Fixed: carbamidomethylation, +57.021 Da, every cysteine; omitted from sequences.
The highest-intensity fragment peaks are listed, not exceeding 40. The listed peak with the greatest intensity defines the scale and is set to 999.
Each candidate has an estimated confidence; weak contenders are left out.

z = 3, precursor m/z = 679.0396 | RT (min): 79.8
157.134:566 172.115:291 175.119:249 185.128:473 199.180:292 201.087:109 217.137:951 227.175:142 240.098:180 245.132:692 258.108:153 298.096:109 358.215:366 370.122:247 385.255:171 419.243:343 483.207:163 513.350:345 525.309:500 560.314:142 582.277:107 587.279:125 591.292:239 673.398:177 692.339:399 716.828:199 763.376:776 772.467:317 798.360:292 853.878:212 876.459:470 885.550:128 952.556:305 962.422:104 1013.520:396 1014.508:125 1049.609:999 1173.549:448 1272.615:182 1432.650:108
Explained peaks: {"y1 +R": 175.119, "y3 +PL": 385.255, "y4 +K": 513.350, "y8": 952.556, "y9 +P": 1049.609, "y9 2+": 525.309, "b2 +MI": 245.132, "b3 +L": 358.215, "a2": 217.137}
Top hit: MILIQDGSQPPNIDKPLR
Assignment confidence: highly likely, 90%
Modifications: none
Monoisotopic mass: 2034.0932 Da
Error: +1.9 ppm
Explained intensity: 36%
Cleavages seen: 7 of 17
Further peaks fit a co-eluting peptide: LAEQYCVCHLATGDMLR [z=3] - b2 185.128, y3 419.243, y5 591.292, y6 692.339, y7 763.376, y8 876.459, y9 1013.520, y10 1173.549, y11 1272.615, y12 1432.650

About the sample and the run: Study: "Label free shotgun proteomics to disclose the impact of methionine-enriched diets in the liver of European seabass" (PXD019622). Material from Dicentrarchus labrax was analysed. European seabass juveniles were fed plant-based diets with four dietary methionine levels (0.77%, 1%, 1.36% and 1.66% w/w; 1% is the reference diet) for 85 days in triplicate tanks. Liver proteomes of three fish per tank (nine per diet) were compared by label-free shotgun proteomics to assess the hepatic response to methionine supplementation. Protease: trypsin. Instrument = Q Exactive.